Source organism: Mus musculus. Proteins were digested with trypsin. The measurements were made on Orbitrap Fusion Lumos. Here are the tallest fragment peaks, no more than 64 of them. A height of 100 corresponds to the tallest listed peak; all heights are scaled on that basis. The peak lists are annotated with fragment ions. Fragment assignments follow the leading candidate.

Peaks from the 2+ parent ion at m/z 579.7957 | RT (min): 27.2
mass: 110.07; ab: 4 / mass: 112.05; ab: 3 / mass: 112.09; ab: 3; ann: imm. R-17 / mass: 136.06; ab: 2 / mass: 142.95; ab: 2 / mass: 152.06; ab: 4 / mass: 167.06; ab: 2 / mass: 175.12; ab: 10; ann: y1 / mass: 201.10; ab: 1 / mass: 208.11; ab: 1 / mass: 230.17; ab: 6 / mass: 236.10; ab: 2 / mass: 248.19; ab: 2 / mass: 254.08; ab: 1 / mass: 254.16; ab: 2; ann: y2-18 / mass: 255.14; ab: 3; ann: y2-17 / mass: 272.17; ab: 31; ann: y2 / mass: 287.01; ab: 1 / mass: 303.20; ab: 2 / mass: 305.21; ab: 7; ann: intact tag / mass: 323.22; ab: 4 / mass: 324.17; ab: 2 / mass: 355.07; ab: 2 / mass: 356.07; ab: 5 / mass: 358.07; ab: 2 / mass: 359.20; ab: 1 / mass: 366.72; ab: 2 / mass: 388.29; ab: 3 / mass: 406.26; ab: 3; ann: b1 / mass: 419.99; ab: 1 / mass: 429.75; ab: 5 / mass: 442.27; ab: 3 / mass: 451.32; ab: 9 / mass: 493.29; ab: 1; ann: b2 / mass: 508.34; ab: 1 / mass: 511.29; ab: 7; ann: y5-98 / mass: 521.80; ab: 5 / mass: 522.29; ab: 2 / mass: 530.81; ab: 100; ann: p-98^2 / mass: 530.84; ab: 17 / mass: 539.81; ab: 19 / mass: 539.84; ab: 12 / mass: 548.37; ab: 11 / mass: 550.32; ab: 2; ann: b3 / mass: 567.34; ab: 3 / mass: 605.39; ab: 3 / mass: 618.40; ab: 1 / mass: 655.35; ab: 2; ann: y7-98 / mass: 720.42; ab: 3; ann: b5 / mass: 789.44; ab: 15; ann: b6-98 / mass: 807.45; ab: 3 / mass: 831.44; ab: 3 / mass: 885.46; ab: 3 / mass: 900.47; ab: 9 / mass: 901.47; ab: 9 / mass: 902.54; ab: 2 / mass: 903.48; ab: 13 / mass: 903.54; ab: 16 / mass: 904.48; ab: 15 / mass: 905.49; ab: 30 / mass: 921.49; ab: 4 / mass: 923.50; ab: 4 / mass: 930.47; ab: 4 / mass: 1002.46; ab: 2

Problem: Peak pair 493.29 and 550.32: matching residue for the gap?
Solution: Taking the difference yields 57.03, in agreement with glycine (G), residue mass 57.02.

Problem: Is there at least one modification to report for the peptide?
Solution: Yes, list a TMTpro tag on the N-terminus and phosphorylation on S6.

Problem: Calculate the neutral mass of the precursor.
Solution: 1157.577 Da, where the mass equals 2 times (m/z − 1.00728).

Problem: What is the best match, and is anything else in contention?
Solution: [TMTpro]-TSGLGS[Phospho]PR
Estimated probability: 99%